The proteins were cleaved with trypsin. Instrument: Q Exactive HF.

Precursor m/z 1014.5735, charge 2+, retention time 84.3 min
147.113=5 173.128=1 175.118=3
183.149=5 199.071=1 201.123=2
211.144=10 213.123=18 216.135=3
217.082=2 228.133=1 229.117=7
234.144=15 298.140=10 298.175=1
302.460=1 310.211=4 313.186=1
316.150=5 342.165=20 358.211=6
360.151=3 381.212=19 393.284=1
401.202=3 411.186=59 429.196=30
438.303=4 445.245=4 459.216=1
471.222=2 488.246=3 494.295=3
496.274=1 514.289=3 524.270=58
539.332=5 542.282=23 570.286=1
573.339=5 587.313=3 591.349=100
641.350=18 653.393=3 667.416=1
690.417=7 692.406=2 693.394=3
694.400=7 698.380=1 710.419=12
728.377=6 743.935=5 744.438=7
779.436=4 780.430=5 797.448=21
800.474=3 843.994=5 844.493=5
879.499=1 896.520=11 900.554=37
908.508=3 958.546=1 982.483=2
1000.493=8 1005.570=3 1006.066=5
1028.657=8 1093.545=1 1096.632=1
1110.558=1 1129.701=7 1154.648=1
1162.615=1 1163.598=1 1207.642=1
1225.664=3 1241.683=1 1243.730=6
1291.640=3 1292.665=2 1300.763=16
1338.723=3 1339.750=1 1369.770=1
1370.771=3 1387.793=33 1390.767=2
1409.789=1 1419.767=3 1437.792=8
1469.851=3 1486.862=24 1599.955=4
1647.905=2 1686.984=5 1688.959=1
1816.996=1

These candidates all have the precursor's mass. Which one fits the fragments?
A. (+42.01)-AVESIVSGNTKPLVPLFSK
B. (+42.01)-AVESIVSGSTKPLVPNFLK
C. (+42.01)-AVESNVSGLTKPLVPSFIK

A; (+42.01)-AVESIVSGNTKPLVPLFSK.

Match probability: 99%
Identified fragments: 147.113: y1 | 173.128: int(SI-CO) | 183.149: int(PL-CO) | 199.071: int(ES-H2O) | 201.123: int(SI) | 211.144: int(PL) | 213.123: b2 | 216.135: y2-H2O | 217.082: int(ES) | 229.117: int(VE) | 234.144: y2 | 298.140: int(VES-H2O) | 310.211: int(PLV) | 316.150: int(VES) | 342.165: b3 | 358.211: int(PLF) | 360.151: int(SGNT) | 381.212: y3 | 401.202: a4 | 411.186: b4-H2O | 429.196: b4 | 438.303: int(KPLV) | 445.245: int(PLFS) | 494.295: y4 | 514.289: a5 | 524.270: b5-H2O | 542.282: b5 | 573.339: y5-H2O | 591.349: y5 | 641.350: b6 | 667.416: int(PLVPLF) | 690.417: y6 | 694.400: y13^2 | 728.377: b7 | 743.935: y14^2 | 744.438: y14^2 M+1 | 800.474: y15^2 | 843.994: y16^2 | 844.493: y16^2 M+1 | 900.554: y8 | 908.508: y17^2 | 982.483: b10-H2O | 1000.493: b10 | 1005.570: p-H2O^2 | 1006.066: p-NH3^2 | 1028.657: y9 | 1129.701: y10 | 1243.730: y11 | 1300.763: y12 | 1338.723: b13 | 1369.770: y13-H2O | 1370.771: y13-NH3 | 1387.793: y13 | 1409.789: a14 | 1437.792: b14 | 1486.862: y14 | 1599.955: y15 | 1686.984: y16